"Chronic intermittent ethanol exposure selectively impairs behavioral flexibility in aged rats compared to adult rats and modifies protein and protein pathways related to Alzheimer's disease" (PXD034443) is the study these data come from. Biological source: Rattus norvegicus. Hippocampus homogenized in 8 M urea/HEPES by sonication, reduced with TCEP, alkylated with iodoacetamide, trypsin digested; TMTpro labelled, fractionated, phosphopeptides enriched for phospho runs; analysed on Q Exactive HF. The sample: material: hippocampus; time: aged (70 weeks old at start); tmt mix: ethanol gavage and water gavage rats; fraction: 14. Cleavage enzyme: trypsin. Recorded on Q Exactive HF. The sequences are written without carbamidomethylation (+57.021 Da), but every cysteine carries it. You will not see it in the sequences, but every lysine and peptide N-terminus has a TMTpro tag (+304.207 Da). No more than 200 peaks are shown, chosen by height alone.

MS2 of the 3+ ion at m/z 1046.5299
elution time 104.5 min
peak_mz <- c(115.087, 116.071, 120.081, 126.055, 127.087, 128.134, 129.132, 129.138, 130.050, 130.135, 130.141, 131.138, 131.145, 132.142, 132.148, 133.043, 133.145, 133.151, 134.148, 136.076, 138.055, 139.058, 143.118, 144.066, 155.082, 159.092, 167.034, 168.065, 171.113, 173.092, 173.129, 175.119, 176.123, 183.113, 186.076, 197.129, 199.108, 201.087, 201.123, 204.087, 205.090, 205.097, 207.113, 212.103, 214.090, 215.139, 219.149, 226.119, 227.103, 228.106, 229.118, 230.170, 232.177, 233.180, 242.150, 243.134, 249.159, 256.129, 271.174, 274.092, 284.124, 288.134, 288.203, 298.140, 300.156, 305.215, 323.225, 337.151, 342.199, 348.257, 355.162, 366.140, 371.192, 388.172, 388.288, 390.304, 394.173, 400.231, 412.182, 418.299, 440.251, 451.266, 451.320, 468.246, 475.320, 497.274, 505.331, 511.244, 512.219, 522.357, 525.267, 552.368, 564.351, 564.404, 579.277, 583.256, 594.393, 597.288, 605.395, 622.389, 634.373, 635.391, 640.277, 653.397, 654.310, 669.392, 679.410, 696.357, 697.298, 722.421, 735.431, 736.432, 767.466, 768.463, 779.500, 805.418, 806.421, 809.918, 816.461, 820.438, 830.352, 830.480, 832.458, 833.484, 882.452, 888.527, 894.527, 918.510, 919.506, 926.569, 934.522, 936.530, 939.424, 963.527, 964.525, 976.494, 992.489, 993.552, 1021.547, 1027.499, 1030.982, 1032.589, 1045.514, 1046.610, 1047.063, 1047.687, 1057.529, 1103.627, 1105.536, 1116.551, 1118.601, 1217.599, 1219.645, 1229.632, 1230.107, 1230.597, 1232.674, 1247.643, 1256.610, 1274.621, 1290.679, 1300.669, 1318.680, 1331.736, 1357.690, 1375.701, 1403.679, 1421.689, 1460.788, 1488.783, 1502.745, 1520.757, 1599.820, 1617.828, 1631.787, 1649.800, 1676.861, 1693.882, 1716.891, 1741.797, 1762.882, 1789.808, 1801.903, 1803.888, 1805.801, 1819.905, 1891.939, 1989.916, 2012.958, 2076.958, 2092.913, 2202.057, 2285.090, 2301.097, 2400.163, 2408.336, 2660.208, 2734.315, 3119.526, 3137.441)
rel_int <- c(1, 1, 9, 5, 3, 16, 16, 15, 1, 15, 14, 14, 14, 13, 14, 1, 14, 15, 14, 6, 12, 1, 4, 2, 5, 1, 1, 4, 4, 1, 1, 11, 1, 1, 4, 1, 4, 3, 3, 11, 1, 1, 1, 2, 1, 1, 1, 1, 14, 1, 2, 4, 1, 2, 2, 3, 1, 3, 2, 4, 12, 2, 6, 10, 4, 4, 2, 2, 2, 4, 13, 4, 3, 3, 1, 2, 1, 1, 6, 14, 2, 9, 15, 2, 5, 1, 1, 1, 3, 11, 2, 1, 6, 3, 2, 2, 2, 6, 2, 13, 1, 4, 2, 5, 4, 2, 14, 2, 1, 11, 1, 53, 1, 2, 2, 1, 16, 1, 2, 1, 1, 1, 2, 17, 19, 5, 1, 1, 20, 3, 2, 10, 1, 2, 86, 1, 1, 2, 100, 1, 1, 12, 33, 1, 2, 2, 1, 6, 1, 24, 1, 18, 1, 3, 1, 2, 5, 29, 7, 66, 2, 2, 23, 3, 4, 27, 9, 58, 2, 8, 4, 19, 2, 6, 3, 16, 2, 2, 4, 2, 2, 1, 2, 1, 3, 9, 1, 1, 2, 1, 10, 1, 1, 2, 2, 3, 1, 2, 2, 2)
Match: LGFGGPMGPEAGLEVFGTAYCSALYLR, probability 99%
Bond coverage: 25 of 26; Neutral mass: 3136.568 Da; Order taken from the database: A19-Y20
Labelled peaks:
120.08,imm. F
127.09,internal GP-CO
128.13,reporter ion
129.13,reporter ion
129.14,reporter ion
130.14,reporter ion
130.14,reporter ion
131.14,reporter ion
131.15,reporter ion
132.14,reporter ion
132.15,reporter ion
133.04,imm. C(cam)
133.15,reporter ion
133.15,reporter ion
134.15,reporter ion
136.08,imm. Y
143.12,internal GL-CO
155.08,internal GP
171.11,internal GL
173.09,internal TA
175.12,y1
176.12,y1 iso1
199.11,internal PE-CO
201.09,internal EA
201.12,internal EV-CO
205.10,internal GF
212.10,internal GGP
215.14,internal LE-CO
227.10,internal PE
228.11,internal PE iso1
229.12,internal EV
242.15,internal AGL
243.13,internal LE
271.17,y2-NH3
284.12,internal GPE
288.20,y2
298.14,internal PEA
300.16,internal GLE
305.22,whole tag
355.16,internal GPEA
371.19,internal EAGL
390.30,a1
418.30,b1
451.27,y3
468.25,internal PEAGL
475.32,b2
512.22,internal PMGPE
564.35,y4
583.26,internal PMGPEA
594.39,a3
597.29,internal PEAGLE
622.39,b3
635.39,y5
679.41,b4
722.42,y6
736.43,b5
833.48,b6
882.45,y7
936.53,a7
964.53,b7
993.55,a8
1021.55,b8
1027.50,y8-H2O
1116.55,y9
1118.60,b9
1217.60,y10
1219.65,a10
1229.63,b10-H2O
1247.64,b10
1256.61,y11-H2O
1274.62,y11
1290.68,a11
1300.67,b11-H2O
1318.68,b11
1357.69,b12-H2O
1375.70,b12
1403.68,y12-H2O
1421.69,y12
1460.79,a13
1488.78,b13
1502.75,y13-H2O
1520.76,y13
1599.82,b14-H2O
1617.83,b14
1631.79,y14-H2O
1649.80,y14
1716.89,b15
1762.88,y15
1801.90,y16-H2O
1819.91,y16